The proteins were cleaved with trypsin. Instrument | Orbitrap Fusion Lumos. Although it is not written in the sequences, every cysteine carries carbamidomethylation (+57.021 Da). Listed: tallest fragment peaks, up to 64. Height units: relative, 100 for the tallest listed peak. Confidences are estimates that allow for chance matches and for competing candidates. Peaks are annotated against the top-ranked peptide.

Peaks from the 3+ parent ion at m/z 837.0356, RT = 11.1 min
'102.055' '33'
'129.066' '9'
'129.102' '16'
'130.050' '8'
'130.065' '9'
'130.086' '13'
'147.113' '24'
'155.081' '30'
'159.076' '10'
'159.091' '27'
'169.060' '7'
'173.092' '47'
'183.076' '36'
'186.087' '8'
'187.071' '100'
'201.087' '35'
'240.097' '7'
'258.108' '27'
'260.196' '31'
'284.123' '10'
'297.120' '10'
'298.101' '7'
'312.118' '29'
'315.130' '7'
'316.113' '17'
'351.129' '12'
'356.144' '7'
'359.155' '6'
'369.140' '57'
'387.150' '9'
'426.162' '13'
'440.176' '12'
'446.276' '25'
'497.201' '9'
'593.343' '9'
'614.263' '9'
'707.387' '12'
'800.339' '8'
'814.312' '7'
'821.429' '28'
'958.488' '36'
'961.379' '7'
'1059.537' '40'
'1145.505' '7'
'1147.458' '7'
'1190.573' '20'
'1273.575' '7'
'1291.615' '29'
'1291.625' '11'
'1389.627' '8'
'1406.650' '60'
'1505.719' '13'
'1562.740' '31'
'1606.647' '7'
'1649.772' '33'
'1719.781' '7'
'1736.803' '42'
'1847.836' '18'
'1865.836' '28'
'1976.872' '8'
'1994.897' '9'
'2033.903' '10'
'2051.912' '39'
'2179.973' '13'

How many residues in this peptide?
A total of 23 residues.

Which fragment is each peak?
- a1, 102.055
- GA internal, 129.066
- y1-H2O, 129.102
- y1-NH3, 130.086
- y1, 147.113
- EG-CO internal, 159.076
- immonium W, 159.091
- EG-H2O internal, 169.060
- a2, 173.092
- b2-H2O, 183.076
- GAG internal, 186.087
- EG internal, 187.071
- b2, 201.087
- AEG-H2O internal, 240.097
- AEG internal, 258.108
- y2, 260.196
- GEE-H2O internal, 298.101
- b3-H2O, 312.118
- EGAG internal, 315.130
- GEE internal, 316.113
- a4, 359.155
- b4-H2O, 369.140
- b4, 387.150
- b5-H2O, 440.176
- y3, 446.276
- b6-H2O, 497.201
- y4, 593.343
- y5, 707.387
- y6, 821.429
- y7, 958.488
- y8, 1059.537
- y9, 1190.573
- y10, 1291.625
- y11-NH3, 1389.627
- y11, 1406.650
- y12, 1505.719
- y13, 1562.740
- y14, 1649.772
- y15-NH3, 1719.781
- y15, 1736.803
- y16-H2O, 1847.836
- y16, 1865.836
- y17-H2O, 1976.872
- y17, 1994.897
- y18-H2O, 2033.903
- y18, 2051.912
- y20, 2179.973

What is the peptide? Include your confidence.
EAEGAGEESSGVDTMTHNNFWLK
Confidence in the match: 0.99